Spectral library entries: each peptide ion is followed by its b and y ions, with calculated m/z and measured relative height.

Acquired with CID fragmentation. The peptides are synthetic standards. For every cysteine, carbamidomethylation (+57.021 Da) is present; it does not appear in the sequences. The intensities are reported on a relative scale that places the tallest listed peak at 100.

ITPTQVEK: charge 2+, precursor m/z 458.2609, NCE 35
215.139 34 b2+
276.155 22 y2+
351.195 100 y6++
375.224 2 y3+
401.719 5 y7++
640.366 46 b6+
701.383 95 y6+
802.430 1 y7+

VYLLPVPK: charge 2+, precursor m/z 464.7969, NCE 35
147.113 1 y1+
244.166 5 y2+
263.139 40 b2+
376.223 15 b3+
415.263 5 y7++
440.287 16 y4+
489.307 5 b4+
553.371 20 y5+
666.455 100 y6+
685.428 5 b6+
829.518 5 y7+

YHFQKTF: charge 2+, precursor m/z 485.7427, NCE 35
166.086 12 y1+
267.134 17 y2+
301.130 100 b2+
395.229 20 y3+
403.203 36 b6++
404.211 67 y6++
448.198 19 b3+
523.287 10 y4+
576.257 10 b4+
670.356 90 y5+
704.352 30 b5+
805.399 6 b6+
807.415 2 y6+

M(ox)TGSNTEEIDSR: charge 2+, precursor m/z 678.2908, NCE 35
249.090 35 b2+
262.151 68 y2+
306.112 5 b3+
377.178 100 y3+
393.144 11 b4+
490.262 73 y4+
507.187 21 b5+
525.739 3 y9++
554.249 6 y10++
604.773 17 y11++
608.234 8 b6+
619.305 97 y5+
737.277 16 b7+
748.347 60 y6+
849.395 87 y7+
866.320 17 b8+
963.438 65 y8+
979.404 29 b9+
1050.470 41 y9+
1094.431 41 b10+
1107.491 95 y10+
1181.463 6 b11+
1208.539 14 y11+

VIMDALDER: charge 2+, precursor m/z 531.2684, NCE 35
175.119 3 y1+
213.160 22 b2+
304.162 11 y2+
344.200 4 b3+
419.188 12 y3+
425.192 15 y7++
459.227 6 b4+
481.734 3 y8++
603.310 10 y5+
643.348 7 b6+
718.337 24 y6+
758.375 4 b7+
849.377 100 y7+
887.418 1 b8+
962.461 2 y8+

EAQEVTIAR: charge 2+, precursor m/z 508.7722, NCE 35
175.119 4 y1+
246.156 24 y2+
329.146 2 b3+
359.240 23 y3+
408.732 16 y7++
444.251 2 y8++
458.188 3 b4+
460.288 100 y4+
557.257 8 b5+
559.356 30 y5+
658.304 3 b6+
688.399 22 y6+
816.457 4 y7+

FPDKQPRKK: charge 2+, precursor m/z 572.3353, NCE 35
245.128 6 b2+
275.208 2 y2+
357.184 1 b6++
360.155 16 b3+
392.761 41 y6++
431.309 5 y3+
435.235 5 b7++
450.275 28 y7++
488.250 20 b4+
499.283 100 b8++
528.362 52 y4+
616.309 14 b5+
656.420 48 y5+
713.362 11 b6+
784.515 36 y6+
869.463 6 b7+
899.542 11 y7+
996.595 3 y8+
997.558 7 b8+

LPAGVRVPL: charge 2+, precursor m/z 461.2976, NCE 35
211.144 6 b2+
229.155 6 y2+
282.181 3 b3+
328.223 1 y3+
339.203 2 b4+
347.224 1 b7++
356.229 2 y7++
395.750 4 b8++
404.756 100 y8++
438.271 4 b5+
484.324 4 y4+
583.393 3 y5+
594.372 1 b6+
640.414 12 y6+
693.441 7 b7+
711.451 23 y7+
808.504 3 y8+